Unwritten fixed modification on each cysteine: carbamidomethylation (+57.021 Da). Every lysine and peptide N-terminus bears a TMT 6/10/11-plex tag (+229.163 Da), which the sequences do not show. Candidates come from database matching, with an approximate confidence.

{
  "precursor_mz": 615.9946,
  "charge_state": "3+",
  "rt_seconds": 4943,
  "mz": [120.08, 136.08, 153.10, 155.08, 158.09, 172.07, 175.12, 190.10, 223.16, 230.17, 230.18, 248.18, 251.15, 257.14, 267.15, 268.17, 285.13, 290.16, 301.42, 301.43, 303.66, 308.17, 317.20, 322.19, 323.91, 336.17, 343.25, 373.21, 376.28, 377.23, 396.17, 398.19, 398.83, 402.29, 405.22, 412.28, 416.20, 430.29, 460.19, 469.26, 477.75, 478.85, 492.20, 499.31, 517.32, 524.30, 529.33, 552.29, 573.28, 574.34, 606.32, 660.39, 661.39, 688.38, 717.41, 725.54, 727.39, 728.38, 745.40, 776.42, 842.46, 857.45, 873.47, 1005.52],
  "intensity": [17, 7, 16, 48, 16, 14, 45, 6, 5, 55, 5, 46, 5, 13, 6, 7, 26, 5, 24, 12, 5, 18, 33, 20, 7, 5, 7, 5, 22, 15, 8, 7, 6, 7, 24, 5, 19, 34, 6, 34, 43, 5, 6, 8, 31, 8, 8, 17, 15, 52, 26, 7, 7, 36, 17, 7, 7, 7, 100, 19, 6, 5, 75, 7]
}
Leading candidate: SLSGNGPMPGLHFFR - high, 99%
Monoisotopic mass: 1844.9559 Da; Protein: Diacylglycerol kinase beta (Dgkb, Q6NS52); Protein's organism: Mus musculus; Precursor neutral mass: 1844.962 Da; Specificity: one end was not made by the enzyme
Annotated peaks: b6 (745.40) | y7 (873.47) | intact tag (230.17) | b4 (574.34) | int(GP) (155.08) | y1 (175.12) | b5 (688.38) | y3 (469.26) | b2 (430.29) | b1 (317.20) | b3 (517.32) | y4 (606.32) | int(HF) (285.13) | int(PGLH) (405.22) | y2 (322.19) | y6 (776.42) | int(GLH) (308.17) | a6 (717.41) | int(PGLHF) (552.29) | Imm-F (120.08) | y1-NH3 (158.09) | int(GN) (172.07) | int(HF-CO) (257.14) | b3-H2O (499.31) | a2 (402.29) | b6-NH3 (728.38) | int(PGL) (268.17) | b6-H2O (727.39) | a5 (660.39) | b7 (842.46) | int(LH) (251.15) | b2-H2O (412.28) | y4^2 (303.66) | int(LH-CO) (223.16)

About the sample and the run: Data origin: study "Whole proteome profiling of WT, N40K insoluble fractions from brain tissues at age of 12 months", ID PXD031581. The sample comes from Mus musculus. Hippocampus extracted with RIPA; insoluble pellet in 8 M urea/2% SDS, in-gel digestion, TMT labeling, basic pH RP-HPLC into 80 fractions, 2.5 h C18 nanoLC gradient, Q Exactive HF data-dependent MS/MS. Experimental condition: run type: fraction series; material: hippocampus; time: 12 months of age; extract: RIPA-insoluble fraction (8 M urea, 2% SDS); tmt mix: wild type and N40K transgenic; fraction: 29. The peptides result from digestion with trypsin. Instrument: Q Exactive HF, HCD.